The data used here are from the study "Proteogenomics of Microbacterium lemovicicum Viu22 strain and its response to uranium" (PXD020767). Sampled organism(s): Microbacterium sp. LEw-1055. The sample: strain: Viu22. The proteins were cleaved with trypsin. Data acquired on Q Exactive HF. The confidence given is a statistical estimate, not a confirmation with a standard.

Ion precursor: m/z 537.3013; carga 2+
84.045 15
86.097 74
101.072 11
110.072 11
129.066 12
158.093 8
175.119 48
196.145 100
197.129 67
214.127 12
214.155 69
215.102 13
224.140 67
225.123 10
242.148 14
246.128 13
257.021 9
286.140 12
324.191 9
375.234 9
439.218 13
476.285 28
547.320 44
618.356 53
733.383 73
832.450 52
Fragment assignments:
175.119: y1+
375.234: y3+
476.285: y4+
547.320: y5+
618.356: y6+
733.383: y7+
832.450: y8+
242.148: b2+
158.093: y1-NH3+
224.140: b2-H2O+
225.123: b2-NH3+
324.191: b3-NH3+
439.218: b4-NH3+
101.072: a1+
214.155: a2+
215.102: VD internal
286.140: VDA internal
84.045: imm. Q-NH3
86.097: imm. L/I
Putative IDs:
* QLVDAATSLR, firm, 99%
Modifications: none; Calculated mass: 1072.5877 Da; Mass error: +0.3 ppm; Intensity explained: 74%; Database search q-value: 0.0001; Residues the ladder does not order: Q1-L2, S8-L9